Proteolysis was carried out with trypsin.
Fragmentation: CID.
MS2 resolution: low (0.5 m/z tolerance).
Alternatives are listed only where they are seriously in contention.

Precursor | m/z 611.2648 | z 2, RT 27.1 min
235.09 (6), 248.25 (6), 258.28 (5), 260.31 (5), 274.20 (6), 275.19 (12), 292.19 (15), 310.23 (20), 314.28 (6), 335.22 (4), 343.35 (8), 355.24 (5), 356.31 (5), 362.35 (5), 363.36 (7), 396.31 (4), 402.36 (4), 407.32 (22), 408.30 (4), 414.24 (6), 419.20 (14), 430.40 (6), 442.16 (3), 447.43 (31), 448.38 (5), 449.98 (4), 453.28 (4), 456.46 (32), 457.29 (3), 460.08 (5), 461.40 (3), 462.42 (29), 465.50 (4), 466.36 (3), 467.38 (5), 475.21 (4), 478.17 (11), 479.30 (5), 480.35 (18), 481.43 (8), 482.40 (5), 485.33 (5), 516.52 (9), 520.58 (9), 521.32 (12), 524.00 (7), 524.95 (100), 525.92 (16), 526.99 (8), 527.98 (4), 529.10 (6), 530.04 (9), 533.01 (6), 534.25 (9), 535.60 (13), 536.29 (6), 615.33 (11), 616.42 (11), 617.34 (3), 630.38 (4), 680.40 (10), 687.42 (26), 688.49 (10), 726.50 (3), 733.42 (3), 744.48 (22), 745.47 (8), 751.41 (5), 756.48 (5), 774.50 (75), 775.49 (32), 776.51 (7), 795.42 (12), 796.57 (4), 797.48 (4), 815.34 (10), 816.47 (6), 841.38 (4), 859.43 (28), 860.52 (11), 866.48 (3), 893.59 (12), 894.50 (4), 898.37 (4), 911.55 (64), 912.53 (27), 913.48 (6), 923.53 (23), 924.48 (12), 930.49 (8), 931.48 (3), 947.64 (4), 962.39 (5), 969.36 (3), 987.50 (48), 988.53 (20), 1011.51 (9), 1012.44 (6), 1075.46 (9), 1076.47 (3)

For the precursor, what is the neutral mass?
Neutral mass = 2 × (m/z − 1.00728) = 1220.515 Da.

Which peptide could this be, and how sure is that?
SM(ox)GADEAHM(ox)IK (confidence 99%)

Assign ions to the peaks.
{"b2": 235.09, "y2": 260.31, "b3-H2O": 274.20, "b3": 292.19, "a4": 335.22, "y3": 407.32, "y3 M+1": 408.30, "b5": 478.17, "b5 M+1": 479.30, "y5": 615.33, "y6-H2O": 726.50, "y6": 744.48, "y6 M+1": 745.47, "b8": 815.34, "b8 M+1": 816.47, "y7-H2O": 841.38, "y7": 859.43, "y7 M+1": 860.52, "y8": 930.49, "y8 M+1": 931.48, "b9": 962.39, "y9": 987.50, "y9 M+1": 988.53, "b10": 1075.46, "b10 M+1": 1076.47}

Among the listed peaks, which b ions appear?
b2, b3, b5, b8, b9 and b10.

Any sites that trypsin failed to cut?
Zero.